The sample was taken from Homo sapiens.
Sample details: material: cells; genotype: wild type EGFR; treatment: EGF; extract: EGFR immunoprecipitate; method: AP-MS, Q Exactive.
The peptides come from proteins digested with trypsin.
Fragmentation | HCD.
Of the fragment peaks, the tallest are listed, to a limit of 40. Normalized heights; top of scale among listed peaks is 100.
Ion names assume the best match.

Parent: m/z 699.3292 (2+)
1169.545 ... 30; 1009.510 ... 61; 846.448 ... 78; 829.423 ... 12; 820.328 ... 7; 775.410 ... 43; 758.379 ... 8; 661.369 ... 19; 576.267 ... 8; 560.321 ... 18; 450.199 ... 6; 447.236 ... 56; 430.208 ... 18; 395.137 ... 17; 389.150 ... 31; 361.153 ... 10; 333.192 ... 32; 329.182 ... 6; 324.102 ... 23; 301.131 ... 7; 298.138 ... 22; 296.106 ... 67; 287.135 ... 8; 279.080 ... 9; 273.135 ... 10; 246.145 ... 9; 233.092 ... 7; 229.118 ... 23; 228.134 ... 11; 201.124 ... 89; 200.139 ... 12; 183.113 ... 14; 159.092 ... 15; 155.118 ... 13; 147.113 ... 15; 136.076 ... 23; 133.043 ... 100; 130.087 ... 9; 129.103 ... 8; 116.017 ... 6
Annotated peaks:
- 147.113: y1 +K
- 333.192: y2 +W
- 447.236: y3 +N
- 560.321: y4 +I
- 661.369: y5 +T
- 775.410: y6 +N
- 846.448: y7 +A
- 1009.510: y8 +Y
- 1169.545: y9 +C(cam)
- 229.118: b2 +N(deam)L
- 389.150: b3 +C(cam)
- 129.103: y1-H2O
- 130.087: y1-NH3
- 430.208: y3-NH3
- 758.379: y6-NH3
- 829.423: y7-NH3
- 576.267: y9-H2O^2+
- 820.328: b7-H2O
- 201.124: a2
- 361.153: a3
- 200.139: internal IN-CO
- 228.134: internal IN
- 273.135: internal NW-CO
- 287.135: internal ANT
- 296.106: internal C(cam)Y-CO
- 301.131: internal NW
- 324.102: internal C(cam)Y
- 329.182: internal NTI
- 395.137: internal C(cam)YA
- 450.199: internal YANT
- 133.043: imm. C(cam)
- 136.076: imm. Y
- 159.092: imm. W
Best candidate: N(deam)LC(cam)YANTINWK
Match probability: 99%
Molecular formula: C62H92N16O19S
Monoisotopic mass: 1396.6445 Da
Mass error: -0.5 ppm
Cleavages seen: 9 of 10
Source protein: Epidermal growth factor receptor (EGFR, P00533)
Neutral mass: 1396.644 Da